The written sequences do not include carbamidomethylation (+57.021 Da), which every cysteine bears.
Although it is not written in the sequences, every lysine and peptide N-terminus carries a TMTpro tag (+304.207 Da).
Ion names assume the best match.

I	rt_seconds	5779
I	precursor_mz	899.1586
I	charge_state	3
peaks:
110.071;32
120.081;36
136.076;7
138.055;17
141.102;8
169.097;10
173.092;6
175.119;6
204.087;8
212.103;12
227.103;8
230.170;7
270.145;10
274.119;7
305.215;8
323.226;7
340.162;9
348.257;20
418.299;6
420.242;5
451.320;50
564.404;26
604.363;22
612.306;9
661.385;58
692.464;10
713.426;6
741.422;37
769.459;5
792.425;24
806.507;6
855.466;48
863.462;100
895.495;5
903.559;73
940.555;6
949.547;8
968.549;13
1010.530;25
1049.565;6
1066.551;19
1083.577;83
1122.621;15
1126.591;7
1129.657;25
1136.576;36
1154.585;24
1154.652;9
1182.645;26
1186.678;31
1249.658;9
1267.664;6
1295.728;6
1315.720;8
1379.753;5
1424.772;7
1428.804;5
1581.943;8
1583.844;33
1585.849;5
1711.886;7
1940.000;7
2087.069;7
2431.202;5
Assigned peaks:
451.320,y1
564.404,y2
692.464,y3
806.507,y4
903.559,y5
1129.657,y7
1186.678,y8
1315.720,y9
1428.804,y10
420.242,b1
661.385,b4
792.425,b5
863.462,b6
1010.530,b7
1154.585,b9
1267.664,b10
1136.576,b9-H2O
1249.658,b10-H2O
1126.591,a9
212.103,int(PN)
227.103,int(PE)
340.162,int(PNQ)
120.081,imm. F
305.215,cleaved tag
Suggested sequence: DAAVMAFGSILEGPEPNQLK
Posterior probability: 99%
Formula: C108[13C]14H197N25[15N]4O36S
Precursor error: -0.3 ppm
Bond coverage: 15 of 19
From protein: Importin subunit beta-1 (Kpnb1, P52296)
Protein's organism: Rattus norvegicus
Order taken from the database: A2-V4, G8-S9, P14-E15

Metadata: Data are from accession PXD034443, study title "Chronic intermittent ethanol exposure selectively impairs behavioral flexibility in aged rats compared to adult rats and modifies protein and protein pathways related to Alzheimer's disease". The sample was obtained from Rattus norvegicus. Experimental condition: material: hippocampus; time: aged (70 weeks old at start); tmt mix: ethanol gavage and water gavage rats; fraction: 6. Digested with trypsin. These spectra were measured on Q Exactive HF.